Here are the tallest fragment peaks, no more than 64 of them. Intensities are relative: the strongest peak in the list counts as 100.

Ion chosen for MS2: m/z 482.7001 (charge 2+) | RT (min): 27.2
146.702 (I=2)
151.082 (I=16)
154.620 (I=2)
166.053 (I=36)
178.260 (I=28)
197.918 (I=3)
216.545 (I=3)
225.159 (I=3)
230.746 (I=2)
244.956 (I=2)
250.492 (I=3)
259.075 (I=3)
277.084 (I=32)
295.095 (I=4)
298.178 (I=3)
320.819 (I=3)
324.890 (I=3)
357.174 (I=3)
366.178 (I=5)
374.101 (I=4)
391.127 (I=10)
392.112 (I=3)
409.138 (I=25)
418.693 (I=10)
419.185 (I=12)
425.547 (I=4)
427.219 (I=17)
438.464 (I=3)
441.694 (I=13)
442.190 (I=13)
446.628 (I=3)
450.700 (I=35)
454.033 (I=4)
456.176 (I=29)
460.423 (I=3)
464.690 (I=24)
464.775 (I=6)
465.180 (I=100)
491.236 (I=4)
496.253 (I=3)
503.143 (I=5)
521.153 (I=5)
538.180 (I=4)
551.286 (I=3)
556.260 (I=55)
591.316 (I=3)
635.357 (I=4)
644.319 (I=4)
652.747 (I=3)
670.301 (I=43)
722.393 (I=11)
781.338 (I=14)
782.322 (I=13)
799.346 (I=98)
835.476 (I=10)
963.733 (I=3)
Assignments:
ion	m/z
y1	166.053
y2-H2O	277.084
y2	295.095
b3	298.178
y3-H2O	391.127
y3-NH3	392.112
y3	409.138
b4	427.219
parent-CH4SO^2	450.700
y4-NH3	521.153
y4	538.180
b5	556.260
b6	670.301
b7-H2O	781.338
b7-NH3	782.322
b7	799.346
Proposed peptides:
1. VPTEENEM[Oxidation] | 0.90
2. LTDPENEM[Oxidation] | 0.05
More than one sequence is compatible with the scan.
Formula: C38H61N9O18S
Theoretical neutral mass: 963.3855 Da
Matched intensity: 52%
Bonds covered: 5 of 7
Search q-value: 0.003
Protein match: Heat shock protein 105 kDa (HSPH1, Q92598)
Neutral mass: 963.386 Da
Residues whose order the peaks leave open: V1-T3

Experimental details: The material is from Homo sapiens. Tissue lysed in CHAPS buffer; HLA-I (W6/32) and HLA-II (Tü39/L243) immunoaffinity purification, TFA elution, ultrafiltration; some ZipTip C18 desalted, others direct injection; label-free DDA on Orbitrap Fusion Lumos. Recorded for this sample: material: brain tumor tissue; clinical group: medulloblastoma; extract: HLA class I immunoprecipitation (W6/32). The peptides were analyzed without enzymatic digestion. How were the spectra acquired? On Orbitrap Fusion Lumos, using CID.